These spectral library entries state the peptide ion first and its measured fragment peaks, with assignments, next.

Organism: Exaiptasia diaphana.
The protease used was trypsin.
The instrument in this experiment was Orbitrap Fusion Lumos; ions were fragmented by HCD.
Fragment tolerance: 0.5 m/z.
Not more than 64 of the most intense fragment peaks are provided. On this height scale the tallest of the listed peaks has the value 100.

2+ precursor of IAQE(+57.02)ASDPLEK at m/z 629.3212
120.07	17	?
129.09	36	y1-H2O
130.01	20	?
136.04	14	?
147.03	18	y1
157.04	30	a2
158.96	12	?
173.06	11	?
175.13	15	?
183.01	13	?
185.14	35	b2
200.02	15	?
200.99	12	?
240.02	12	?
258.12	18	y2-H2O
261.90	14	?
270.04	13	?
276.05	18	y2
298.02	26	?
313.13	22	b3
315.04	13	?
340.14	15	?
368.89	26	?
386.16	11	?
417.12	11	?
455.22	11	?
476.53	11	?
484.12	12	?
486.24	100	y4
487.30	40	y4 isotope
488.55	11	?
499.16	14	b4
500.26	21	?
516.04	11	?
528.30	54	y9-H2O^2
532.11	12	?
533.22	16	?
537.26	16	y9^2
543.31	19	?
564.11	11	?
568.21	15	?
570.15	26	b5
577.22	32	?
578.14	23	?
588.08	27	?
601.21	12	y5
612.05	14	?
623.77	11	?
646.22	14	?
688.34	46	y6
689.41	12	y6 isotope
703.10	11	?
727.84	11	?
758.26	12	?
759.28	71	y7
760.20	30	y7 isotope
870.34	16	?
909.25	12	?
945.27	56	y8
946.27	22	y8 isotope
1056.34	30	?
1057.40	16	?
1073.31	23	y9
1144.48	13	y10
Confidence: probable